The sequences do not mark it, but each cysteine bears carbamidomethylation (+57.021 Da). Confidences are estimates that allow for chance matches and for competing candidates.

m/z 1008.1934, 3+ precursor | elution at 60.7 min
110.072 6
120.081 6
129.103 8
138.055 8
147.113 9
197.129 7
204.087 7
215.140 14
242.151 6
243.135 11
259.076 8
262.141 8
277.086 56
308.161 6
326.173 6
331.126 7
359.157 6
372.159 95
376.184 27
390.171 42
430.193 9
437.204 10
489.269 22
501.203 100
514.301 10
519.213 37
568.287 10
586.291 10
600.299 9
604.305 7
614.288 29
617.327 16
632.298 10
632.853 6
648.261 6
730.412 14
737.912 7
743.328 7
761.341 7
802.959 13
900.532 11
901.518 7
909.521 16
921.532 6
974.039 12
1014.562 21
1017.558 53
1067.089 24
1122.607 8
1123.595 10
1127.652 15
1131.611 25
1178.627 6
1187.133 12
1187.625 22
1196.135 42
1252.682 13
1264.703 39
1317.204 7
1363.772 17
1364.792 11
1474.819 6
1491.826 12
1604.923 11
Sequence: ELM(ox)EIEEVSENVLQVHLNGLLQINDK
How sure: confident, 99%
Chemical formula: C130H216N34O46S; Mass error: +8.4 ppm; Bonds covered: 21 of 25; From protein: Origin recognition complex subunit 4 (ORC4, O43929); Residues: 83-108; Neutral mass: 3021.558 Da
Peak labels:
110.072 6 immonium H
120.081 6 unassigned
129.103 8 y1-H2O
138.055 8 unassigned
147.113 9 y1
197.129 7 unassigned
204.087 7 unassigned
215.140 14 a2
242.151 6 int(LQ)
243.135 11 b2
259.076 8 int(M(ox)E-H2O)
262.141 8 y2
277.086 56 int(M(ox)E)
308.161 6 unassigned
326.173 6 b3-CH4SO
331.126 7 int(SEN)
359.157 6 y3-NH3
372.159 95 b3-H2O
376.184 27 y3
390.171 42 b3
430.193 9 int(VSEN)
437.204 10 unassigned
489.269 22 y4
501.203 100 b4-H2O
514.301 10 unassigned
519.213 37 b4
568.287 10 unassigned
586.291 10 unassigned
600.299 9 y5-NH3
604.305 7 a5
614.288 29 b5-H2O
617.327 16 y5
632.298 10 b5
632.853 6 y11^2+
648.261 6 unassigned
730.412 14 y6
737.912 7 y13-NH3^2+
743.328 7 b6-H2O
761.341 7 b6
802.959 13 y14^2+
900.532 11 unassigned
901.518 7 unassigned
909.521 16 y16^2+
921.532 6 unassigned
974.039 12 y17^2+
1014.562 21 y9
1017.558 53 y18^2+
1067.089 24 y19^2+
1122.607 8 y20-H2O^2+
1123.595 10 unassigned
1127.652 15 y10
1131.611 25 y20^2+
1178.627 6 unassigned
1187.133 12 y21-H2O^2+
1187.625 22 y21-NH3^2+
1196.135 42 y21^2+
1252.682 13 y22^2+
1264.703 39 y11
1317.204 7 y23^2+
1363.772 17 y12
1364.792 11 unassigned
1474.819 6 y13-NH3
1491.826 12 y13
1604.923 11 y14

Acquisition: Sample from Homo sapiens. Digestion of the proteins employed trypsin. Peptide fragmentation: HCD.